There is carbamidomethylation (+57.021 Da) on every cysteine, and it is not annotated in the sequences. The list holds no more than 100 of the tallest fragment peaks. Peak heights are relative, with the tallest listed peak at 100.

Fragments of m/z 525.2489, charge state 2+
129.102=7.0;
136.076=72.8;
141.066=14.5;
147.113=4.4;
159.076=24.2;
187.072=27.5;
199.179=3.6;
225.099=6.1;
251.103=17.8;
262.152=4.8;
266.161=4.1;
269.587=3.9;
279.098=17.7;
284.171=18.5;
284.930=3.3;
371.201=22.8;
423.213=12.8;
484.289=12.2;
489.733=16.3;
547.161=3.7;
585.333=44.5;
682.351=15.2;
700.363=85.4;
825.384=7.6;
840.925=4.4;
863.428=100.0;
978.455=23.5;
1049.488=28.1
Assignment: ADYDTLSHK
How sure: near certain
Mods: none | Molecular formula: C45H68N12O17 | Backbone bonds with an ion: 8 of 8 | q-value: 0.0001 | From protein: Thyroid receptor-interacting protein 11-like isoform X1 (LOC113505488, A0A7E5WV30) | Location: 220-228 | Species: Trichoplusia ni | Residues the ladder does not order: none
Peak annotations:
ion	m/z
y1-18	129.102
imm Y	136.076
y1	147.113
a2	159.076
b2	187.072
int. SH	225.099
int. DY-28	251.103
y2-18	266.161
int. DY	279.098
y2	284.171
y3	371.201
y7-18^2+	423.213
y4	484.289
y8^2+	489.733
y5	585.333
y6-18	682.351
y6	700.363
y7	863.428
y8	978.455
precursor	1049.488

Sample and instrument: Species in the dataset: Spodoptera frugiperda and Trichoplusia ni. The sample: strain: High Five; material: cells; extract: tryptic peptides, high pH reversed-phase prefractionated; method: MaxQuant Andromeda peak list, HCD FTMS. The proteins were cleaved with trypsin. Multiply charged fragments may be listed at their singly charged m/z, since the data were charge-deconvoluted.